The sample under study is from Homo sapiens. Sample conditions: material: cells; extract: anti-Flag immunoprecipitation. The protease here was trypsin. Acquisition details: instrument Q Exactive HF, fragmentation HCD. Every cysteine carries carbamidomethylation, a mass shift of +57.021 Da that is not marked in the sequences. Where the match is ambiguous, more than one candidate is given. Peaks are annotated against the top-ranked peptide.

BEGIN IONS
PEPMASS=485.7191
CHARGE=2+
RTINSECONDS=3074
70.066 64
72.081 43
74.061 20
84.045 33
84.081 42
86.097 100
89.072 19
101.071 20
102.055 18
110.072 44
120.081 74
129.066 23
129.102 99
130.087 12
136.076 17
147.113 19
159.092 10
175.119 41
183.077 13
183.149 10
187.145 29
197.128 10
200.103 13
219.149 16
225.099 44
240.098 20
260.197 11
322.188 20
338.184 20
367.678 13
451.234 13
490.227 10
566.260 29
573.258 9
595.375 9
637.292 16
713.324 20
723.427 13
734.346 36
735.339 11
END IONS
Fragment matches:
- 120.08: imm(F)
- 84.08: imm(K-NH3)
- 175.12: y1
- 84.05: imm(E-H2O)
- 566.26: y4
- 322.19: y2
- 102.06: imm(E)
- 451.23: y3
Candidate peptides:
1) KEM(+15.99)DEFR, 98%
PTMs: oxidation on M3
Elemental formula: C40H63N11O15S
Theoretical neutral mass: 969.4226 Da
Error: +1.1 ppm
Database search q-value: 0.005
Protein: Thyroid receptor-interacting protein 11 (TRIP11, Q15643)
Observed mass: 969.424 Da
Residues whose order the peaks leave open: K1-M3